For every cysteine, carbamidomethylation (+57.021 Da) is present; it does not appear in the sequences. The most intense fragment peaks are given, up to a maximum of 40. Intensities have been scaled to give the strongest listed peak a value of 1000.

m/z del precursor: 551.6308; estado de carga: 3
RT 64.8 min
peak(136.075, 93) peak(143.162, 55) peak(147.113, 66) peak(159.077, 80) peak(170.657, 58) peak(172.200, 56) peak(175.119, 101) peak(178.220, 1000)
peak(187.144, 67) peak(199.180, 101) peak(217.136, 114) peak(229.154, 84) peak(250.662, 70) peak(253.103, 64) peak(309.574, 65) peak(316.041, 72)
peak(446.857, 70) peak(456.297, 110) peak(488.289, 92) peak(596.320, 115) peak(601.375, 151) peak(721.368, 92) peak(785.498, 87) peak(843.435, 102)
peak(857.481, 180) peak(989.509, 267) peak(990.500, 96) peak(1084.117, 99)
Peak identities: 136.075 Imm-Y; 159.077 b2+; 175.119 y1+; 488.289 y3+; 601.375 y4+; 785.498 y6+
Candidates:
  SATICYTAALLK[+114.0429]AR (probable)
Mods: a diglycine remnant of ubiquitin on K12
Monoisotopic mass: 1651.8716 Da
Precursor error: -0.6 ppm
Bond coverage: 5 of 13
Protein match: Suppressor of tumorigenicity 7 protein (ST7, Q9NRC1)
Observed mass: 1651.871 Da

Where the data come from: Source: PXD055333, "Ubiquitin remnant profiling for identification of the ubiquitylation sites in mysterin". In terms of species, the sample is from Homo sapiens. Sample conditions: strain: HEK293T; material: cells; genotype: mysterin wild type overexpression; extract: K-ε-GG ubiquitin remnant peptide enrichment. The proteins underwent trypsin digestion. Fragmentation was carried out by HCD, with Orbitrap Fusion Lumos as the instrument.